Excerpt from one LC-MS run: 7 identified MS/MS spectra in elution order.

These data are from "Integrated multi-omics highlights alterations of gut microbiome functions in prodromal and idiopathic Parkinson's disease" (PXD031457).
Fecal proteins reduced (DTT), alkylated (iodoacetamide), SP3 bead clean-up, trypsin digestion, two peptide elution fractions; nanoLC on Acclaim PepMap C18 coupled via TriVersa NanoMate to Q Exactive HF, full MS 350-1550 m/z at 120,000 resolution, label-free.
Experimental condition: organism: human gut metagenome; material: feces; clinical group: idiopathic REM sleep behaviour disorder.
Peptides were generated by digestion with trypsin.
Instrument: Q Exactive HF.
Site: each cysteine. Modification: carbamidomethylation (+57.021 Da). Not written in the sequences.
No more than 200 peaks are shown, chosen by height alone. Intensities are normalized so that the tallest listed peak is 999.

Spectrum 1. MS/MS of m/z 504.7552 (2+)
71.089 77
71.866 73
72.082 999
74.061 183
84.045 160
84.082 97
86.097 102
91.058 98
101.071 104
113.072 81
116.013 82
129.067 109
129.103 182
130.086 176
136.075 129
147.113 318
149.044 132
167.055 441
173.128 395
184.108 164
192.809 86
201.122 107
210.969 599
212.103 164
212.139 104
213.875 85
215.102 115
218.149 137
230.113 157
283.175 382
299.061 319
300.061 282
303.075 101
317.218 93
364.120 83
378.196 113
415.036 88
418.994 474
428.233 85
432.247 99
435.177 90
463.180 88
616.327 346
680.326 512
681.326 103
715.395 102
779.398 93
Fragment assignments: y1 147.113 | y2 218.149 | y3 317.218 | y4 432.247 | y6 680.326 | y7 779.398 | b2 129.067 | b3 230.113 | y1-18 129.103 | y1-17 130.086 | y2-17 201.122 | y6-64 616.327 | y7-64 715.395 | b3-18 212.103 | a2 101.071 | internal-TM[Oxidation]D 364.120 | imm. V 72.082 | imm. T 74.061 | imm. K-17 84.082 | y6 iso1 681.326
Possible identities:
* AGTVTM[Oxidation]DVAK - 99%
Error: +0.1 ppm | Explained intensity: 46% | Bonds covered: 7 of 9

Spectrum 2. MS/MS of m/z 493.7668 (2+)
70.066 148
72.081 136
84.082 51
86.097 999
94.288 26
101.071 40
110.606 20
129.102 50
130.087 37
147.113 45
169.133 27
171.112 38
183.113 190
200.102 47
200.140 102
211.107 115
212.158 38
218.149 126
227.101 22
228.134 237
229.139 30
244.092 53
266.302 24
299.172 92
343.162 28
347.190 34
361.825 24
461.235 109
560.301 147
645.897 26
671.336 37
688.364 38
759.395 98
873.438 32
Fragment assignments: y1 147.113 | y2 218.149 | y3 347.190 | y4 461.235 | y5 560.301 | y6 688.364 | y7 759.395 | y8 873.438 | b2 228.134 | b3 299.172 | y1-18 129.102 | y1-17 130.087 | y6-17 671.336 | b2-17 211.107 | a2 200.140 | internal-AQ 200.102 | internal-NE 244.092 | internal-VNE 343.162 | imm. V 72.081 | imm. K-17 84.082 | imm. L/I 86.097 | imm. Q 101.071 | b2 iso1 229.139
Possible identities:
* LNAQVNEAK - 99%
Error: -0.2 ppm | Explained intensity: 82% | Bonds covered: 8 of 8

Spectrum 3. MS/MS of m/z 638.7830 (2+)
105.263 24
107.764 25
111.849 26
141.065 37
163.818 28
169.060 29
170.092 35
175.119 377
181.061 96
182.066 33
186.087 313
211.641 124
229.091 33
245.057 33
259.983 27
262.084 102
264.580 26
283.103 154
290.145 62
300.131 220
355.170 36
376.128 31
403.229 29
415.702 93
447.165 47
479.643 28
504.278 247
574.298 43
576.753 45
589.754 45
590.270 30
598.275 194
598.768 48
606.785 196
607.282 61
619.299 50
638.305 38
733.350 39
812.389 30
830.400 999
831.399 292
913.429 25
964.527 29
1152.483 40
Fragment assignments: y1 175.119 | y2 290.145 | y3 403.229 | y4 504.278 | y5 619.299 | y6 733.350 | y7 830.400 | y7^2 415.702 | b2 186.087 | b3 300.131 | b4 447.165 | y7-18 812.389 | b2-17 169.060 | b3-17 283.103 | prec-64^2 606.785 | internal-NN 229.091 | internal-NM[Oxidation] 262.084 | internal-NNM[Oxidation] 376.128 | prec-64^2 iso1 607.282 | y7 iso1 831.399
Possible identities:
* ANNM[Oxidation]PNDTIDR - 99%
Error: +0.1 ppm | Explained intensity: 75% | Bonds covered: 9 of 10

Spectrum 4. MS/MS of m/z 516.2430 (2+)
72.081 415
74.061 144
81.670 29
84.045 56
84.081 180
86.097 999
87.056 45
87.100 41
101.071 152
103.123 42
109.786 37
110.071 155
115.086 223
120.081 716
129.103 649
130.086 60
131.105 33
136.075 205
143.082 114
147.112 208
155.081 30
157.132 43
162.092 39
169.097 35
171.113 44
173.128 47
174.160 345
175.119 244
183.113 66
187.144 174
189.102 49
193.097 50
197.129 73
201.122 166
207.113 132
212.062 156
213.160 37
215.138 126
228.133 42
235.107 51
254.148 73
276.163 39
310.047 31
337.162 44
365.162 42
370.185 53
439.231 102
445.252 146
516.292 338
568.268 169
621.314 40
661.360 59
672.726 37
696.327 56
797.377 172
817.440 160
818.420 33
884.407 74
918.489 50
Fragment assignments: y1 175.119 | y2 276.163 | y3 439.231 | y4 568.268 | y5 696.327 | y6 797.377 | y7 884.407 | b2 235.107 | a2 207.113 | imm. T 74.061 | imm. E-18 84.045 | imm. Q 101.071 | imm. F 120.081 | imm. Y 136.075
Possible identities:
* FSTQEYTR - 99%
Error: -0.5 ppm | Explained intensity: 28% | Bonds covered: 7 of 7

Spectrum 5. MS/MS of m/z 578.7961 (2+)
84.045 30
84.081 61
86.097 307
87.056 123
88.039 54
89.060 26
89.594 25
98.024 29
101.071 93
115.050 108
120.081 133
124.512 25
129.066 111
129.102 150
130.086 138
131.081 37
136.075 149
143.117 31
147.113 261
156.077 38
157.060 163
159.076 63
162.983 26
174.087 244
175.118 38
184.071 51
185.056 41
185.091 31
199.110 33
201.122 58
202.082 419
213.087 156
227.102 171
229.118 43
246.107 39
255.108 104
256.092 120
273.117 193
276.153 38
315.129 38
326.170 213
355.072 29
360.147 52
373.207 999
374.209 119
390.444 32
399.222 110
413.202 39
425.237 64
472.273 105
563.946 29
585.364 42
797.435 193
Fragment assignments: y1 147.113 | y2 276.153 | y3 373.207 | y4 472.273 | y5 585.364 | y7 797.435 | y7^2 399.222 | b2 202.082 | b3 273.117 | b4 360.147 | y1-18 129.102 | y1-17 130.086 | b2-18 184.071 | b2-17 185.056 | b3-18 255.108 | b3-17 256.092 | a1 87.056 | a2 174.087 | internal-SA-28 131.081 | internal-SA 159.076 | internal-SP 185.091 | internal-DI-28 201.122 | internal-PD 213.087 | internal-PE 227.102 | internal-DI 229.118 | internal-SAS 246.107 | internal-PDI 326.170 | internal-SPDI 413.202 | internal-PDIV 425.237 | imm. E-18 84.045 | imm. K-17 84.081 | imm. L/I 86.097 | imm. D 88.039 | y3 iso1 374.209
Possible identities:
* NSASPDIVPEK - 99%
Error: +0.4 ppm | Explained intensity: 81% | Bonds covered: 8 of 10

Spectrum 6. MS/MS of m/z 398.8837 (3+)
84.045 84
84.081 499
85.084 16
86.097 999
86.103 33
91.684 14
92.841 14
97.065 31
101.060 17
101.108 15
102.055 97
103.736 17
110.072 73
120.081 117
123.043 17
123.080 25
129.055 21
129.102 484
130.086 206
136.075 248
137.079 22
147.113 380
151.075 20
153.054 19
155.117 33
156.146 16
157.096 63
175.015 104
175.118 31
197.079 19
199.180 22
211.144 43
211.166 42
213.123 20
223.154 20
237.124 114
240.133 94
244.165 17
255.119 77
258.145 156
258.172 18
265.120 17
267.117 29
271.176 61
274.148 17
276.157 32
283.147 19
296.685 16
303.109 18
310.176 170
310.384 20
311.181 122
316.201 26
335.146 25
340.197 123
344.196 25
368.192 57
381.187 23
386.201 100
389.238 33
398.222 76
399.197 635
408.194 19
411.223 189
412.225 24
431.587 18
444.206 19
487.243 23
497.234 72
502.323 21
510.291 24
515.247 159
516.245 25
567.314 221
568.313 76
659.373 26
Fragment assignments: y1 147.113 | y2 310.176 | y3 411.223 | y4 510.291 | y5 567.314 | b3 271.176 | b4 386.201 | b5 515.247 | y1-18 129.102 | y1-17 130.086 | b4-18 368.192 | b5-18 497.234 | a1 101.108 | internal-GV 157.096 | internal-TY-28 237.124 | internal-GVT-18 240.133 | internal-GVT 258.145 | internal-TY 265.120 | imm. E-18 84.045 | imm. K-17 84.081 | imm. L/I 86.097 | imm. E 102.055 | imm. Y 136.075 | imm. K-17 iso1 85.084 | imm. Y iso1 137.079 | y3 iso1 412.225 | b5 iso1 516.245 | y5 iso1 568.313
Possible identities:
* KAADELGVTYK - 99%
Error: +0.1 ppm | Explained intensity: 68% | Bonds covered: 8 of 10

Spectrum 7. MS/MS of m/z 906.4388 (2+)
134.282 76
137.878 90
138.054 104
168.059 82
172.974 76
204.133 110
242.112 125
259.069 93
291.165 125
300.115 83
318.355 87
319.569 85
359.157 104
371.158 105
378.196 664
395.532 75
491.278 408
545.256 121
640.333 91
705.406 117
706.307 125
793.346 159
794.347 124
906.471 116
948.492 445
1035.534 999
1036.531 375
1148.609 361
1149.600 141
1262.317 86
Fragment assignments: y2 204.133 | y3 291.165 | y4 378.196 | y5 491.278 | y7 705.406 | y10 948.492 | y11 1035.534 | y12 1148.609 | b3-18 242.112 | b4-18 371.158 | y11 iso1 1036.531
Possible identities:
* ASTEQM[Oxidation]ISGADTLLSSGK - 90%
Error: +0.7 ppm | Explained intensity: 67% | Bonds covered: 8 of 17